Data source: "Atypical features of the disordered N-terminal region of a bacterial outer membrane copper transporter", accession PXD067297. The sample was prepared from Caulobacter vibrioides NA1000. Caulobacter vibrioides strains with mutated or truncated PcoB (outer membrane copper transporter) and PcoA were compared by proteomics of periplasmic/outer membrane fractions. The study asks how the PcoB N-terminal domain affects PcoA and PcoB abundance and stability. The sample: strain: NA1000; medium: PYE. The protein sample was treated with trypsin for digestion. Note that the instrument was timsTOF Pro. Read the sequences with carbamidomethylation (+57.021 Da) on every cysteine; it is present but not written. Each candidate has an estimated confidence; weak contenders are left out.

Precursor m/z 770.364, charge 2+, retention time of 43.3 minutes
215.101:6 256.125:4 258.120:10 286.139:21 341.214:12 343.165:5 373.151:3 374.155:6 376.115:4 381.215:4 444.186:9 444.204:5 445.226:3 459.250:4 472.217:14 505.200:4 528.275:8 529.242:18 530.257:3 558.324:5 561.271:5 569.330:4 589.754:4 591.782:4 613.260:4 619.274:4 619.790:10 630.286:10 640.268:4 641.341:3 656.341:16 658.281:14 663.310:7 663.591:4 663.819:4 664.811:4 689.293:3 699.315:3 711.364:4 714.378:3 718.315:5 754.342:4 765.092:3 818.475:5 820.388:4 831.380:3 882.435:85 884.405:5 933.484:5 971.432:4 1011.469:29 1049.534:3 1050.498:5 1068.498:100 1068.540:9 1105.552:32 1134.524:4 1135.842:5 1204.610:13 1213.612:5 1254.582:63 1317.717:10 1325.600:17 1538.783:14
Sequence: DVAWGEPEQFSFK - near certain, 99%
PTMs: none
Theoretical neutral mass: 1538.7042 Da
Matched intensity: 63%
Cleavages seen: 8 of 12
Protein's organism: Caulobacter vibrioides
Measured neutral mass: 1538.713 Da
Peak identities: 1068.498 y9, 882.435 y7, 1254.582 y10, 1011.469 y8, 286.139 b3, 529.242 b5, 1325.600 y11, 656.341 y5, 658.281 b6, 472.217 b4, 630.286 a6, 444.186 internal AWGE, 528.275 y4, 663.310 y11++, 215.101 b2, 1050.498 y9-H2O, 381.215 y3, 619.274 y10-NH3++, 640.268 b6-H2O, 373.151 internal WGE